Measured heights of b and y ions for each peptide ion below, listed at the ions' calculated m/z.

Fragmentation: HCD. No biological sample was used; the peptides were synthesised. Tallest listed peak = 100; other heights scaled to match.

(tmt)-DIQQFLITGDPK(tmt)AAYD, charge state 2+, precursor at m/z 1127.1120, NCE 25
861.47, 11 b5+
893.49, 100 y6+
943.54, 11 b13++
974.55, 11 b6+
979.06, 22 b14++
1060.59, 33 b15++
1087.63, 22 b7+
1166.59, 22 y9+
1360.73, 67 b10+

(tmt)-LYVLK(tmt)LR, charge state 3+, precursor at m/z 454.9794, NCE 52
175.12, 85 y1+
288.20, 11 y2+
343.25, 100 b1+
429.31, 3 y5++
506.32, 63 b2+
510.84, 2 y6++
605.39, 19 b3+
718.47, 3 b4+
758.54, 2 y4+
857.61, 1 y5+
1020.68, 1 y6+

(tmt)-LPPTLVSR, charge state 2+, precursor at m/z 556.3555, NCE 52
175.12, 79 y1+
262.15, 19 y2+
343.25, 100 b1+
361.22, 9 y3+
440.31, 9 b2+
474.30, 15 y4+
575.35, 11 y5+
638.41, 19 b4+
672.40, 24 y6+
769.46, 24 y7+